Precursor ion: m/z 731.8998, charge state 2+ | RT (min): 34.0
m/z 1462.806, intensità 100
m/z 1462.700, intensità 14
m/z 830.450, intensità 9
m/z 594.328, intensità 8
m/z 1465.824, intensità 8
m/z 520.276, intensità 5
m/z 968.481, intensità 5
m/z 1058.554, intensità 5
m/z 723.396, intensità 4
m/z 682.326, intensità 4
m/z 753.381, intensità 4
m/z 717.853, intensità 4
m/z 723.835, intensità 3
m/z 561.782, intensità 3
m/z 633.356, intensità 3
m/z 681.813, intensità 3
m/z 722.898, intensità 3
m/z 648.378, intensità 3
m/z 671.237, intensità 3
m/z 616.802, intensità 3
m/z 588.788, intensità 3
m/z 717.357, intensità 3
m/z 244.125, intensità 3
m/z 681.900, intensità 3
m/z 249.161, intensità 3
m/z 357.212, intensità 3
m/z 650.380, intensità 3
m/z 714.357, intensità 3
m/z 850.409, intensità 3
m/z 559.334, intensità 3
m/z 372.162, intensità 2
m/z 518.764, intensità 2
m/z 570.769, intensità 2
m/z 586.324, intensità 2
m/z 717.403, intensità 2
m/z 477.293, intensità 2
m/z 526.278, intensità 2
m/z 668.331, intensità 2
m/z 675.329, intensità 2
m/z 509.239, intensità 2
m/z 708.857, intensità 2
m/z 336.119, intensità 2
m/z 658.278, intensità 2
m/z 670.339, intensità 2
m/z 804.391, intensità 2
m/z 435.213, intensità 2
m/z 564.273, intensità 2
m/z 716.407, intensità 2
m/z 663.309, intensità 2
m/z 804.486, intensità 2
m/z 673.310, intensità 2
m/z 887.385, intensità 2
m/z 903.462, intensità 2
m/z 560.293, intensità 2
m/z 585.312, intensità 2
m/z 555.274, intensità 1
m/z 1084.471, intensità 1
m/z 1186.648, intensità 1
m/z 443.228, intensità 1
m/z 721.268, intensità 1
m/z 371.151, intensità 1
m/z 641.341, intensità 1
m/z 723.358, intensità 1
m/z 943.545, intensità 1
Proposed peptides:
1. YLKDINSANAVVR	90%
Modified residues: none | Elemental formula: C64H107N19O20 | Theoretical neutral mass: 1461.7940 Da | Precursor error: -6.1 ppm | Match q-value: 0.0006 | From protein: DNA polymerase I (polA, A0A1J7CBA3) | Position in protein: 846-858 | Measured neutral mass: 1461.785 Da
Fragment matches: a2 = 249.161, b4 = 520.276, y11-NH3^2+ = 585.312, b5 = 633.356, y12^2+ = 650.380, y7 = 716.407, precursor-H2O^2+ = 722.898, precursor-NH3^2+ = 723.396, y8 = 830.450, y9 = 943.545, y10 = 1058.554, y11 = 1186.648, precursor = 1462.806

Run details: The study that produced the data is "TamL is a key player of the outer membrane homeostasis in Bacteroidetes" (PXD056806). The sample analysed here came from Flavobacterium johnsoniae. Conditions of this sample: medium: CYE medium. Digestion was done with trypsin. For these measurements the instrument was timsTOF Pro.